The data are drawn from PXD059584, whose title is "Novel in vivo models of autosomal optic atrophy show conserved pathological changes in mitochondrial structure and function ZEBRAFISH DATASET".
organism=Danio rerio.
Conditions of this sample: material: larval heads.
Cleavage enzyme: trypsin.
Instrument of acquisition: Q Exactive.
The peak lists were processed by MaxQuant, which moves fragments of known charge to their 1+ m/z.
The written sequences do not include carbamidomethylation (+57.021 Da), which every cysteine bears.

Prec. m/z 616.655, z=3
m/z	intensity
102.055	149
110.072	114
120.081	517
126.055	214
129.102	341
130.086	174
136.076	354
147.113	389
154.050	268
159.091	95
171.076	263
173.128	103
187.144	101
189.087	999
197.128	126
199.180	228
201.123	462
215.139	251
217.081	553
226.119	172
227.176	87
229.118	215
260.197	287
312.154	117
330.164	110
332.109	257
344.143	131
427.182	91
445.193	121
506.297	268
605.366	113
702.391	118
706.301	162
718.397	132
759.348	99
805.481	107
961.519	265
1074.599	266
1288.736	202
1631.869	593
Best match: SEDLDTLIDKTEVEIK
Confidence: 99%
Molecular formula: C79H134N18O32; Share of listed intensity explained: 69%; Bonds covered: 9 of 15; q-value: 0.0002; Protein: Structural maintenance of chromosomes protein (smc3, Q803N2); Protein positions: 880-895; Organism: Danio rerio; Precursor neutral mass: 1846.943 Da; Residues whose order the peaks leave open: S1-E2, T6-L7, D9-K10, T11-E14
Assignments: immonium E = 102.055; y1-H2O = 129.102; y1-NH3 = 130.086; y1 = 147.113; internal TL-CO = 187.144; a2 = 189.087; internal TL-H2O = 197.128; internal LI-CO = 199.180; internal DL-CO = 201.123; internal TL = 215.139; b2 = 217.081; internal LI = 227.176; internal DL = 229.118; y2 = 260.197; internal LDT-H2O = 312.154; internal LDT = 330.164; b3 = 332.109; internal DLD = 344.143; b4-H2O = 427.182; b4 = 445.193; y6 = 718.397; y8 = 961.519; y9 = 1074.599; y11 = 1288.736; y14 = 1631.869